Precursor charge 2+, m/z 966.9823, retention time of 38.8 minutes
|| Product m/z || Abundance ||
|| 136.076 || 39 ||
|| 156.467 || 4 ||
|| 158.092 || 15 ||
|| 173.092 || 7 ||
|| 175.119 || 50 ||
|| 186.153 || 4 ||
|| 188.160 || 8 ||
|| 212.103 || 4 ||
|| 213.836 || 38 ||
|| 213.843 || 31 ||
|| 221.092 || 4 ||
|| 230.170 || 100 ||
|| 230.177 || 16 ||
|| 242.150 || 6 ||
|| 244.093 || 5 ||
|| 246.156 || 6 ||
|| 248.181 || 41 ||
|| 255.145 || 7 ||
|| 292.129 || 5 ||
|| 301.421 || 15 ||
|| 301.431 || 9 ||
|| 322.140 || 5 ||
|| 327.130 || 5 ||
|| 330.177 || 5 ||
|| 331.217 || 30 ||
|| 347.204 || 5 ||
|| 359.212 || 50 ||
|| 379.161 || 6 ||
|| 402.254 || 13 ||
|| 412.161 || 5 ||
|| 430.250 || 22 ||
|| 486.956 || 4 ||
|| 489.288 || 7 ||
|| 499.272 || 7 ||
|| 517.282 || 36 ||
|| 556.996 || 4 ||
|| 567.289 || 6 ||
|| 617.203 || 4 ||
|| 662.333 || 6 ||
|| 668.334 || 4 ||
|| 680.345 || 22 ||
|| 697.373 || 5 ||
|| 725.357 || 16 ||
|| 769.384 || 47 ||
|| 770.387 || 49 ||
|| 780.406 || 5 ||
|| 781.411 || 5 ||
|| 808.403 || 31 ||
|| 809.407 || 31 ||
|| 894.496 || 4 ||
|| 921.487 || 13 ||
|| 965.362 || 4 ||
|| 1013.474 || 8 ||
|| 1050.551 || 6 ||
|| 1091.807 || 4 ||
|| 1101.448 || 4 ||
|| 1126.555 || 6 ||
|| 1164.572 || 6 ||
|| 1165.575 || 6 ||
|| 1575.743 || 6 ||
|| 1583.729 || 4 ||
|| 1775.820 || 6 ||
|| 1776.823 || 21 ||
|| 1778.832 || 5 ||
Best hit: (+229.16)-EASYQLQDTTGYTAR, very strong
PTMs: a TMT 6/10/11-plex tag on the N-terminus
Formula: C80[13C]4H130N21[15N]O30
Monoisotopic mass: 1931.9428 Da
Error: +3.8 ppm
Intensity explained: 63%
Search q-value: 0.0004
Protein: IQ motif and SEC7 domain-containing protein 2 (Iqsec2, Q5DU25)
Position in protein: 136-150
Organism: Mus musculus
Peak assignments:
230.170 whole tag
175.119 y1
359.212 b1
769.384 y7
136.076 Y immonium
517.282 b3
809.407 b5 13C
808.403 b5
331.217 a1
680.345 b4
430.250 b2
158.092 y1-NH3
921.487 b6
402.254 a2
489.288 a3
173.092 internal TA
499.272 b3-H2O
1165.575 b8 13C
662.333 b4-H2O
567.289 y5
246.156 y2
379.161 internal SYQ
1164.572 b8
242.150 internal QL
292.129 internal YQ
330.177 y3-NH3
780.406 a5
347.204 y3
244.093 internal QD
322.140 internal ASY
221.092 internal GY
668.334 y6

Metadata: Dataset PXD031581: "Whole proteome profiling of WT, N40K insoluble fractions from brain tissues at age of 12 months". The origin of the sample is Mus musculus. Recorded for this sample: run type: fraction series; material: hippocampus; time: 12 months of age; extract: RIPA-insoluble fraction (8 M urea, 2% SDS); tmt mix: wild type and N40K transgenic; fraction: 28. The proteins were cleaved with trypsin. The spectra come from Q Exactive HF, and fragmentation was by HCD.